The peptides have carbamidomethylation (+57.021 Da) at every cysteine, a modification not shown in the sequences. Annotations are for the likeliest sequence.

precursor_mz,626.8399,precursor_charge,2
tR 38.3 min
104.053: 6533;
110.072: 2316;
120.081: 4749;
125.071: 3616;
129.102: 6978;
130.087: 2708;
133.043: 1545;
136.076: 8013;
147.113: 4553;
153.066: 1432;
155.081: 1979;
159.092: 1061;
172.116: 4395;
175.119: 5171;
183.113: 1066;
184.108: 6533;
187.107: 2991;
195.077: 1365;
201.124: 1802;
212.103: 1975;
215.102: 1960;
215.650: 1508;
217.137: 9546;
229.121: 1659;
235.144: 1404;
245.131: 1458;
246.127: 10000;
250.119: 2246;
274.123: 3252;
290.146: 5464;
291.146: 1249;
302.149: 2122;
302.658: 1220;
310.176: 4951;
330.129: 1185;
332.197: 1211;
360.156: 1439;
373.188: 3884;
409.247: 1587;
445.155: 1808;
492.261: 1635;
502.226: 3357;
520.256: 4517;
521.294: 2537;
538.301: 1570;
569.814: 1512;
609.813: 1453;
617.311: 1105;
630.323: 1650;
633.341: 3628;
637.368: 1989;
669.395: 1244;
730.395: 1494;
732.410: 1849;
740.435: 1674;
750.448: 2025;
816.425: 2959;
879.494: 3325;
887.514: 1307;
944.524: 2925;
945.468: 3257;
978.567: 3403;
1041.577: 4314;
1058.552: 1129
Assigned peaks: 136.076 (Imm-Y) | 129.102 (y1-H2O) | 184.108 (a2) | 310.176 (y2) | 120.081 (Imm-F) | 147.113 (y1) | 520.256 (internal-PGFAF) | 1041.577 (y9) | 373.188 (internal-PGFA) | 633.341 (internal-PGFAFI) | 944.524 (y8) | 130.087 (y1-NH3) | 521.294 (y9++) | 302.149 (internal-PGF) | 212.103 (b2) | 740.435 (y6) | 409.247 (y3) | 569.814 (y10++) | 195.077 (b2-NH3) | 291.146 (b3-H2O) | 669.395 (y5) | 332.197 (internal-AFI) | 617.311 (internal-PPGFAF)
Best match: NPPGFAFIVYK
Conf.: near certain
Monoisotopic mass: 1251.6652 Da
Precursor error: +0.0 ppm
Share of listed intensity explained: 41%
Backbone bonds with an ion: 8 of 10
Protein match: Arginine:serine rich splicing factor (EmuJ_000446400, A0A068Y4L5)
Residues: 45-55
Organism: Echinococcus multilocularis
Observed mass: 1251.665 Da
Order not fixed by the main ion series: G4-F5, F7-I8
Probable co-eluting peptide: MLDVDDMIESVKPDDR (3+), giving 175.119 (y1) | 245.131 (b2) | 290.146 (y2) | 360.156 (b3) | 502.226 (y4) | 630.323 (y5) | 816.425 (y7) | 945.468 (y8) | 1058.552 (y9)

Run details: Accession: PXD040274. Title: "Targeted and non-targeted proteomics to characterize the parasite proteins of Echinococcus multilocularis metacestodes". The sample analysed here came from Echinococcus multilocularis. The sample: material: metacestode vesicle tissue; method: nanoLC C18, Q Exactive, data-dependent label-free. Cleaved with trypsin. MS2 fragmentation method: HCD.